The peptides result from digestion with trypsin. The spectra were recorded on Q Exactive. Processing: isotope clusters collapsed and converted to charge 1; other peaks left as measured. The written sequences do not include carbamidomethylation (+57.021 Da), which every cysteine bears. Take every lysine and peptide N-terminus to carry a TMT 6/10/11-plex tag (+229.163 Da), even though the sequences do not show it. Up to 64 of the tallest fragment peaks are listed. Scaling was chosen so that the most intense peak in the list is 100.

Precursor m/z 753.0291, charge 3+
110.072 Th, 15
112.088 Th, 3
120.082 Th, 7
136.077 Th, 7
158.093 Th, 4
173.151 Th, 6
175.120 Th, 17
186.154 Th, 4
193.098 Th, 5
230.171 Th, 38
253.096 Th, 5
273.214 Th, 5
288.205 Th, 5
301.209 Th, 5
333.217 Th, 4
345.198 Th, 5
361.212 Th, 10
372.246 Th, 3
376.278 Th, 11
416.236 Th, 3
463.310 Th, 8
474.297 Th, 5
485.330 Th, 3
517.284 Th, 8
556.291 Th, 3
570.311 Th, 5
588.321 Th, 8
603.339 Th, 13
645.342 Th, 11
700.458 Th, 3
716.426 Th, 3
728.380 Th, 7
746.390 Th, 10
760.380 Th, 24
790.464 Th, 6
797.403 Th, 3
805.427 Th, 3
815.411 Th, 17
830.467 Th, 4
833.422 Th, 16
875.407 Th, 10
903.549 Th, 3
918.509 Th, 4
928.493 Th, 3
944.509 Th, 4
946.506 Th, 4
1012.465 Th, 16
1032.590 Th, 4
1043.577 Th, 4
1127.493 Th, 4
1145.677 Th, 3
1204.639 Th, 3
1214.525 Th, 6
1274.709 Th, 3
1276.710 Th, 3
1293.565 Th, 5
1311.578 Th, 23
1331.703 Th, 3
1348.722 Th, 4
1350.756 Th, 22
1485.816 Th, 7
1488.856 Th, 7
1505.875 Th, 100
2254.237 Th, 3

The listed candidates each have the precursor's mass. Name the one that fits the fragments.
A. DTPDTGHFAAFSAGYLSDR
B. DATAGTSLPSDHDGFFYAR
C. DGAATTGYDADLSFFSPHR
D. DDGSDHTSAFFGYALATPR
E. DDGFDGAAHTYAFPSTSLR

It's B: DATAGTSLPSDHDGFFYAR. Matching the b and y ions to the spectrum gives 2 for A, 16 for B, 4 for C, 2 for D and 3 for E.

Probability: 0.99
Assignments:
175.120  y1
556.291  y4
760.380  y6
875.407  y7
1012.465  y8
1127.493  y9
1214.525  y10
1311.578  y11
345.198  b1
416.236  b2
517.284  b3
588.321  b4
645.342  b5
746.390  b6
833.422  b7
946.506  b8
158.093  y1-NH3
1293.565  y11-H2O
570.311  b4-H2O
728.380  b6-H2O
815.411  b7-H2O
928.493  b8-H2O
805.427  a7
918.509  a8
253.096  internal-DH
110.072  H immonium
112.088  R-NH3 immonium
120.082  F immonium
136.077  Y immonium
230.171  cleaved tag